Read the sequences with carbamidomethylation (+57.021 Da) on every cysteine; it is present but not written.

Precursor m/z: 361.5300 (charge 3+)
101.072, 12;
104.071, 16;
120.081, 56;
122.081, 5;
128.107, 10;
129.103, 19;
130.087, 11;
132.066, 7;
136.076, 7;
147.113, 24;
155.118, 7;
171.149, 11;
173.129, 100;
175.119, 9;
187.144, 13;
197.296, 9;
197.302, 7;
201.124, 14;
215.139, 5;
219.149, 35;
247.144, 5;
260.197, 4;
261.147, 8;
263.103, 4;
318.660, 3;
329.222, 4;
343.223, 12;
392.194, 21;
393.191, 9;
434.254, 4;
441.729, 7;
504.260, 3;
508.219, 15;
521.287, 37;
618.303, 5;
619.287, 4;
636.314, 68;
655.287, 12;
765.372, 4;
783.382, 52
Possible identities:
  TVVFDSMRK	0.99
Modified residues: none
Formula: C47H79N13O14S
Calculated monoisotopic mass: 1081.5590 Da
Error: +8.4 ppm
Share of listed intensity explained: 74%
Backbone bonds with an ion: 6 of 8
Organism: Homo sapiens
Neutral mass: 1081.568 Da
Fragment matches:
- 173.129: a2
- 636.314: y5
- 120.081: imm F
- 783.382: y6
- 521.287: y4
- 219.149: int. VF-CO
- 147.113: y1
- 392.194: y6 2+
- 129.103: y1-H2O
- 201.124: b2
- 130.087: y1-NH3
- 261.147: y4 2+
- 441.729: y7 2+
- 247.144: int. VF
- 618.303: y5-H2O
- 434.254: y3
- 263.103: int. FD
- 619.287: y5-NH3
- 765.372: y6-H2O
- 504.260: y4-NH3
- 318.660: y5 2+

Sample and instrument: The sample analysed here came from Homo sapiens. Experimental condition: strain: HEK293; material: cells; fraction: 02. Enzymatic digestion was performed using trypsin. The experiment used HCD for fragmentation.